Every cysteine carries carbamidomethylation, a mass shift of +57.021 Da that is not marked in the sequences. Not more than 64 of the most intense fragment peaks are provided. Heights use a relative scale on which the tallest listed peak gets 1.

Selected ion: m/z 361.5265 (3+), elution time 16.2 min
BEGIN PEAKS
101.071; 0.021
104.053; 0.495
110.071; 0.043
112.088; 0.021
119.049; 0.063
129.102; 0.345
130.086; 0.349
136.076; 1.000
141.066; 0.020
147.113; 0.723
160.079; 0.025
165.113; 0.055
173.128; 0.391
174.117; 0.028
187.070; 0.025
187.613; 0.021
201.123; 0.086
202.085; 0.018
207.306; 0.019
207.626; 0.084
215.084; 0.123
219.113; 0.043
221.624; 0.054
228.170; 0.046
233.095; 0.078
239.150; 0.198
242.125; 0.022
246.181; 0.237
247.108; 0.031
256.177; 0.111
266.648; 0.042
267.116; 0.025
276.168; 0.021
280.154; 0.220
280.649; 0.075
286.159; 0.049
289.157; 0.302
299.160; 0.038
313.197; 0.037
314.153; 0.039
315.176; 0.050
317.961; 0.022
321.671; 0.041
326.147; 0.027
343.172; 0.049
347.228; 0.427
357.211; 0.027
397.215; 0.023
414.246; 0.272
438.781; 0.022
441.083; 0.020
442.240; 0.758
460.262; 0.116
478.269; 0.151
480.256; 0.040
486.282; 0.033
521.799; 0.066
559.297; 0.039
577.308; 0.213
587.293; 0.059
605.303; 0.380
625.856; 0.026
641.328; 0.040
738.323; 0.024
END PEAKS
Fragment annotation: [(104.053, "imm. M"), (112.088, "imm. R-NH3"), (129.102, "y1-H2O"), (130.086, "y1-NH3"), (136.076, "imm. Y"), (147.113, "y1"), (165.113, "y3-H2O^2"), (173.128, "TV-CO internal"), (174.117, "y3^2"), (187.070, "GE internal"), (201.123, "TV internal"), (215.084, "MT-H2O internal"), (221.624, "b4^2"), (228.170, "y2-H2O"), (233.095, "MT internal"), (239.150, "b2-NH3"), (246.181, "y2"), (256.177, "b2"), (313.197, "b3"), (343.172, "RGE internal"), (347.228, "y3"), (414.246, "a4"), (442.240, "b4"), (460.262, "y4-H2O"), (478.269, "y4"), (577.308, "a5"), (587.293, "b5-H2O"), (605.303, "b5"), (641.328, "y5")]
Interpretation: VRGEYMTVK (0.99)
Modified residues: none
Monoisotopic mass: 1081.5590 Da
Matched intensity: 80%
Bonds covered: 7 of 8
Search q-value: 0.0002
Order not shown by the fragments: V1-R2

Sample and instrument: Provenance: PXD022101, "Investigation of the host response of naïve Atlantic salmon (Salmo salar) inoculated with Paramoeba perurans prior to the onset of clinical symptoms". Organism: Salmo salar. Experimental condition: material: blood serum. Protease: trypsin. Instrument: Q Exactive (fragmentation by HCD).